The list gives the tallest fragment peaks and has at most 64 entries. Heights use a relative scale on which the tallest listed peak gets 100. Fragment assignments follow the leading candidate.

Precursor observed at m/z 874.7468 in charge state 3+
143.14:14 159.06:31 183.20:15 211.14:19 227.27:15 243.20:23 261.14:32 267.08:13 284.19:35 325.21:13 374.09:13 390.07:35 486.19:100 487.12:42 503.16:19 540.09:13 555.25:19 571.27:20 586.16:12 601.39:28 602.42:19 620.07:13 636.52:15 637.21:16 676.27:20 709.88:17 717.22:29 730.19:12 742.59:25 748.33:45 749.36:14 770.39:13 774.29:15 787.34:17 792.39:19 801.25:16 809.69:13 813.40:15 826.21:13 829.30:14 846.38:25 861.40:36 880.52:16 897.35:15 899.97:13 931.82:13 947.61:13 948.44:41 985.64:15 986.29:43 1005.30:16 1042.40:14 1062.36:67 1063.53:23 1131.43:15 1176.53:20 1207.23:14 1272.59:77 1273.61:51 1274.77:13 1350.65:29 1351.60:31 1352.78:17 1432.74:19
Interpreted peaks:
* 159.06 = immonium W
* 243.20 = b2 or y2-H2O
* 261.14 = y2
* 390.07 = b3
* 486.19 = y5
* 487.12 = y5 iso1
* 503.16 = b4
* 601.39 = y6
* 637.21 = y12^2
* 676.27 = b11^2
* 717.22 = b6
* 748.33 = y7
* 749.36 = y7 iso1
* 809.69 = y14^2
* 846.38 = b7
* 861.40 = y8
* 948.44 = y9
* 986.29 = b9-H2O
* 1062.36 = y10
* 1063.53 = y10 iso1
* 1272.59 = y12
* 1273.61 = y12 iso1
* 1350.65 = b11
* 1432.74 = y13
First choice: IEM(ox)LVDEGTWC(cam)PLNSLFDPAGNK
Estimated probability: 0.99
Error: +1.7 ppm | Share of listed intensity explained: 57% | Bonds covered: 14 of 22 | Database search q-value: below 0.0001 | Source protein: Glutaconyl-CoA decarboxylase subunit alpha (gcdA, D6GTN3) | Residues: 67-89

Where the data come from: The sample originates from Filifactor alocis. Sample conditions: material: cells; medium: fastidious anaerobe agar; time: 3 days; extract: tryptic digest (PreOmics iST). Proteolysis: trypsin. Instrument and fragmentation method: Orbitrap Fusion, HCD. MS2 resolution: low (0.5 m/z tolerance).